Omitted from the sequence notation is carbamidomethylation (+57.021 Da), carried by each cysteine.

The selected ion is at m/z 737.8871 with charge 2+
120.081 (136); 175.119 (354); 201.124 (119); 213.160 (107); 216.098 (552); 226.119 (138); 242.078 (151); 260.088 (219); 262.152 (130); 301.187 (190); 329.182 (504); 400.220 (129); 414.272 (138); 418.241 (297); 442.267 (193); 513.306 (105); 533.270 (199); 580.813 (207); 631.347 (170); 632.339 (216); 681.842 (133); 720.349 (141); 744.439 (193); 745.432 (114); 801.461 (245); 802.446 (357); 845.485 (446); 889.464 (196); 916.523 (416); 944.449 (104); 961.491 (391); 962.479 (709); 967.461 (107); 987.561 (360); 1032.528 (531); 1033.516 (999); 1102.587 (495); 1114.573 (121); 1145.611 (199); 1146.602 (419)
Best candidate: SGALLACGIVN(+0.98)SGVR
How sure: almost certain, 99%
Elemental formula: C61H107N19O21S
Theoretical neutral mass: 1473.7610 Da
Mass error: -0.9 ppm
Protein: 26S proteasome non-ATPase regulatory subunit 2 (Psmd2, Q8VDM4)
Location: 442-456
Precursor neutral mass: 1473.760 Da
Residues whose order the peaks leave open: S1-A3, S12-V14
Annotation:
  175.119 y1
  213.160 IV internal
  216.098 b3
  242.078 N(+0.98)SG-H2O internal
  260.088 N(+0.98)SG internal
  301.187 a4
  329.182 b4
  414.272 a5
  418.241 y4
  442.267 b5
  513.306 b6
  533.270 y5
  632.339 y6
  745.432 y7
  802.446 y8
  962.479 y9
  1033.516 y10
  1146.602 y11

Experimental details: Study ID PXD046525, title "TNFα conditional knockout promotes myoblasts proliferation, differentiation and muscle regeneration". Source organism: Mus musculus. Conditions of this sample: material: primary myoblasts; genotype: floxed control (Tnf flox); time: 2 days differentiation; extract: nuclear protein fraction. The digesting enzyme was trypsin. The mass spectrometer used was Orbitrap Exploris 480, with HCD as the fragmentation method.